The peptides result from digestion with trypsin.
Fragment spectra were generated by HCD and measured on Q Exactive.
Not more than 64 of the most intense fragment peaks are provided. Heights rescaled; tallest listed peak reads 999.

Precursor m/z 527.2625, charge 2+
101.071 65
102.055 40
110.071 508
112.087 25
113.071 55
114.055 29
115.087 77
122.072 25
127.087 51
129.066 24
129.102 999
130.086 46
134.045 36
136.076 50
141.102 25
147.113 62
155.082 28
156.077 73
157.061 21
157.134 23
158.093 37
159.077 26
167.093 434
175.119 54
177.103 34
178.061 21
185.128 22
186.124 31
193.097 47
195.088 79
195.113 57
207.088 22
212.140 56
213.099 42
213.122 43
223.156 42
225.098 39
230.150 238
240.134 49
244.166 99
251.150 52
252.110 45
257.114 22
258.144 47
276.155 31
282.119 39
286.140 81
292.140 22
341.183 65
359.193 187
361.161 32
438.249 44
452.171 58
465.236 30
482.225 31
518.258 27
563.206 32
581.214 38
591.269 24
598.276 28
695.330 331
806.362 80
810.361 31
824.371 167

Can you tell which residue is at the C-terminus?
That is lysine (K).

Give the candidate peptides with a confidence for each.
TKEPC(+57.02)H(+57.02)PK
Confidence: very likely

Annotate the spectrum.
102.055 (imm E); 110.071 (imm H); 129.102 (y1-H2O); 130.086 (y1-NH3); 147.113 (y1); 212.140 (b2-H2O); 213.122 (b2-NH3); 230.150 (b2); 244.166 (y2); 341.183 (b3-H2O); 359.193 (b3); 438.249 (y3); 452.171 (int PC(+57.02)H(+57.02)); 518.258 (precursor-H2O(2+)); 581.214 (int EPC(+57.02)H(+57.02)); 598.276 (y4); 695.330 (y5); 806.362 (y6-H2O); 810.361 (b6); 824.371 (y6)

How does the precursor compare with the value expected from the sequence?
Computed m/z 527.2609, giving +3.0 ppm error.

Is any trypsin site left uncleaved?
1, on the C-terminal side of K2.

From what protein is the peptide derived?
Cornifin-A (SPRR1A, P35321), residues 37 to 44; the same sequence is also encoded elsewhere (other genes: 1).

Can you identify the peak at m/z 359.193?
m/z 359.193: b3, the first 3 residues (TKE), charge 1+.